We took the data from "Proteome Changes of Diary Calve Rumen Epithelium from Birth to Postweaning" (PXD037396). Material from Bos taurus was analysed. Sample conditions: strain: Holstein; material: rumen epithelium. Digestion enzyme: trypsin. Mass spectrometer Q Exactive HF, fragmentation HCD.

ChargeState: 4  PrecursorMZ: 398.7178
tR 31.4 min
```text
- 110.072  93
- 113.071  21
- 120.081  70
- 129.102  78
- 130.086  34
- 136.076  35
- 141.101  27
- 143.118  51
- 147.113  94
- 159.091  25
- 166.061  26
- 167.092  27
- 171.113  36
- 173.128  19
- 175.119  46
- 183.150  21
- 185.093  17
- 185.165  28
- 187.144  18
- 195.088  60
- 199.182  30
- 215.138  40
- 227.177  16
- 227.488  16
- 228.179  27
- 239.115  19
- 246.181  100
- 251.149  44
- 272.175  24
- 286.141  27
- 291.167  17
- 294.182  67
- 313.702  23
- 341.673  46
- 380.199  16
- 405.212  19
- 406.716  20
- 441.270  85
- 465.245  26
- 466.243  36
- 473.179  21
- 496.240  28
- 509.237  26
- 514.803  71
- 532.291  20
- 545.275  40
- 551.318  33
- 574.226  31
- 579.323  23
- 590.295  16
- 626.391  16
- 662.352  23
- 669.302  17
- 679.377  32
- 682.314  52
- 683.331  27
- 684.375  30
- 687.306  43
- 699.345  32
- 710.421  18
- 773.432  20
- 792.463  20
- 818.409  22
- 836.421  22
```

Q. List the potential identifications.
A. {"LGHYDTLIQKEFK": "very strong"}

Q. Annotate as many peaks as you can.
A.
110.072	imm. H
120.081	imm. F
129.102	y1-H2O
130.086	y1-NH3
136.076	imm. Y
143.118	a2
147.113	y1
171.113	b2
294.182	y2
405.212	y3-H2O
473.179	internal GHYD
551.318	y4
662.352	y5-NH3
669.302	b6-H2O
679.377	y5
687.306	b6
792.463	y6

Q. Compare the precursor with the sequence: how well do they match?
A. m/z calculated: 398.7174. Resulting error: +0.9 ppm.

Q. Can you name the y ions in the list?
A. y1, y2, y4, y5 and y6.

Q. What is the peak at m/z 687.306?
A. m/z 687.306 is assigned as b6, that is, the first 6 residues (LGHYDT), charge 1+.